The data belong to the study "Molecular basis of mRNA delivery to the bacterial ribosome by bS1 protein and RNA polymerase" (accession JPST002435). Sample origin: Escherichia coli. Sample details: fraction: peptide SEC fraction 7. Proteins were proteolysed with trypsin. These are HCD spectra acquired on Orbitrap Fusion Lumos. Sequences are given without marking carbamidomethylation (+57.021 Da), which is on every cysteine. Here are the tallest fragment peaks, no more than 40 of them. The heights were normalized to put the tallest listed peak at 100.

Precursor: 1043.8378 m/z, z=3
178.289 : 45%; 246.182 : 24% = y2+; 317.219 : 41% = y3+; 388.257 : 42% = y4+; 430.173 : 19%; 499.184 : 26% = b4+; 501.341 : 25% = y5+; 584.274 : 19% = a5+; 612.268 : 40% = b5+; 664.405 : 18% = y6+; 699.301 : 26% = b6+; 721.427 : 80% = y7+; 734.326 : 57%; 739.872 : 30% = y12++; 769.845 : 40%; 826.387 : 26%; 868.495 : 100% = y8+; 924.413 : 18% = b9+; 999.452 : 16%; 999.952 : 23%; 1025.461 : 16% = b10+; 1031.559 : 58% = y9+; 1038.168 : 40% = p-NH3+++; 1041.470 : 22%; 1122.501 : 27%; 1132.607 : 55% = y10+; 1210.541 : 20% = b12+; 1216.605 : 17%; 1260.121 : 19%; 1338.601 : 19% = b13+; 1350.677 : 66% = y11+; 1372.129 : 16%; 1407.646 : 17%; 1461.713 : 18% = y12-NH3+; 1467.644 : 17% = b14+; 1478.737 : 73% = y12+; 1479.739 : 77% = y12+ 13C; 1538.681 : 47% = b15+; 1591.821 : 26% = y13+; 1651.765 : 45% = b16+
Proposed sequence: YGYDISGPATNAQEAIQW(+31.99)TYFGYLAAVK
Probability correct: 0.90
Mods: dioxidation on W18; Theoretical neutral mass: 3128.4767 Da; Error: +4.7 ppm; Matched intensity: 76%; Backbone bonds with an ion: 20 of 27; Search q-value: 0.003; Neutral mass: 3128.492 Da; Order not fixed by the main ion series: Y1-D4, G7-A9, N11-A12, V27-K28